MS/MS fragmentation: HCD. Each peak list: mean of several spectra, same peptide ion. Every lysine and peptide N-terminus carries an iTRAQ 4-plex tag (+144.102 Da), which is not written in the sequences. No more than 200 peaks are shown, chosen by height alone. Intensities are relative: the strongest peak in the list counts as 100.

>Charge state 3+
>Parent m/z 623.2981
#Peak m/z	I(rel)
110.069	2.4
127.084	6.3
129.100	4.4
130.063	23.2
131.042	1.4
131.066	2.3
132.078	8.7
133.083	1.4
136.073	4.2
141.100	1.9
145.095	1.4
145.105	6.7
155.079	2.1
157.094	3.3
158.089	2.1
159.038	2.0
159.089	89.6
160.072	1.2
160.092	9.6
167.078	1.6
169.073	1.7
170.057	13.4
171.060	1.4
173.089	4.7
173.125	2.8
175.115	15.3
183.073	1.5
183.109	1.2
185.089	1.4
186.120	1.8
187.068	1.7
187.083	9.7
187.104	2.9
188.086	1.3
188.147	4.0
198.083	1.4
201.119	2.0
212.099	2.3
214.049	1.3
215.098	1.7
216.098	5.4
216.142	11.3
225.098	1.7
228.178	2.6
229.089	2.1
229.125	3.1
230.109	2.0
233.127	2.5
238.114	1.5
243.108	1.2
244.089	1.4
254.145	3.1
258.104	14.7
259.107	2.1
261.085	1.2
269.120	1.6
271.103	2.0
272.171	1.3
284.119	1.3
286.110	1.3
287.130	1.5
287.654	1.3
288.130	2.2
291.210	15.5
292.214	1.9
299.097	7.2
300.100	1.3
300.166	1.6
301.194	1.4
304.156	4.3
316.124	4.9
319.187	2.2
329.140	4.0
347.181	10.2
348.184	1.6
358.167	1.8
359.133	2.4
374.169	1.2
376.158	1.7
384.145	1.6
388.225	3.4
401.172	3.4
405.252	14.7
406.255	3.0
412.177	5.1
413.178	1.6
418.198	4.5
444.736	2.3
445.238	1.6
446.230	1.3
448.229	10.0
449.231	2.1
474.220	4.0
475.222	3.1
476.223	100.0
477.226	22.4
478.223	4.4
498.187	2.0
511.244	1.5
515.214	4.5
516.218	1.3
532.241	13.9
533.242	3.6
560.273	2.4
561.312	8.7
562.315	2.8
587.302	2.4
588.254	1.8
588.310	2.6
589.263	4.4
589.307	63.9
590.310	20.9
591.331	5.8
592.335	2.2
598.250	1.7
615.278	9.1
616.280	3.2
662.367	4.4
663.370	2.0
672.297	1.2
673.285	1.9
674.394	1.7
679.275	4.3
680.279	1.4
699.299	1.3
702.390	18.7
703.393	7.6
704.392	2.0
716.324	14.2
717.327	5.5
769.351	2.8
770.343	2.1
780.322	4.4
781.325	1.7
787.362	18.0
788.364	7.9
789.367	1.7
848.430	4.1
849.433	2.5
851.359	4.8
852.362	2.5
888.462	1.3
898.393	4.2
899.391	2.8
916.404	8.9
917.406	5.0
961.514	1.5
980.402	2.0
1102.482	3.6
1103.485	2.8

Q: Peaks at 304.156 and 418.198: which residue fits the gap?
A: The gap amounts to 114.042; the matching residue is asparagine (N) at residue mass 114.043.

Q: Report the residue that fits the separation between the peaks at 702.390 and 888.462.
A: Peak-to-peak difference 186.072; matches tryptophan (W), residue mass 186.079.

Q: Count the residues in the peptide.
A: A total of 14 residues.

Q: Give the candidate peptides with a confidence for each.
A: AMEIIWEATM[Oxidation]NNER
ID confidence: confident

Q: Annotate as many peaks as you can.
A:
145.095 internal AT-CO
145.105 cleaved tag
155.079 internal AT-H2O
158.089 y_1-NH3
159.089 imm W
160.092 imm W 13C
173.089 internal AT
175.115 y_1
188.147 a_1
216.098 internal NE-CO
216.142 b_1
229.089 internal NN
244.089 internal NE
261.085 internal ME
272.171 internal IW-CO
287.130 y_2-NH3
288.130 internal WE-CO
300.166 internal IW
304.156 y_2
316.124 internal WE
319.187 a_2
347.181 b_2
348.184 b_2 13C
374.169 internal MEI
401.172 y_3-NH3
418.198 y_3
448.229 a_3
449.231 a_3 13C
476.223 b_3
477.226 b_3 13C
478.223 b_3 13C2
515.214 y_4-NH3
516.218 y_4-NH3 13C
532.241 y_4
533.242 y_4 13C
561.312 a_4
562.315 a_4 13C
589.307 b_4
590.310 b_4 13C
615.278 y_5-CH4SO
616.280 y_5-CH4SO 13C
674.394 a_5
679.275 y_5
680.279 y_5 13C
702.390 b_5
703.393 b_5 13C
704.392 b_5 13C2
716.324 y_6-CH4SO
717.327 y_6-CH4SO 13C
780.322 y_6
781.325 y_6 13C
787.362 y_7-CH4SO
788.364 y_7-CH4SO 13C
789.367 y_7-CH4SO 13C2
851.359 y_7
852.362 y_7 13C
888.462 b_6
916.404 y_8-CH4SO
917.406 y_8-CH4SO 13C
980.402 y_8
1102.482 y_9-CH4SO
1103.485 y_9-CH4SO 13C

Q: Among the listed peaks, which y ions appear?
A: y1, y2, y3, y4, y5, y6, y7 and y8.

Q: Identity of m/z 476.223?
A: m/z 476.223 is identified as b_3, representing the first 3 residues (AME), charge 1+.

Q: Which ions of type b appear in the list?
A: b1, b2, b3, b4, b5 and b6.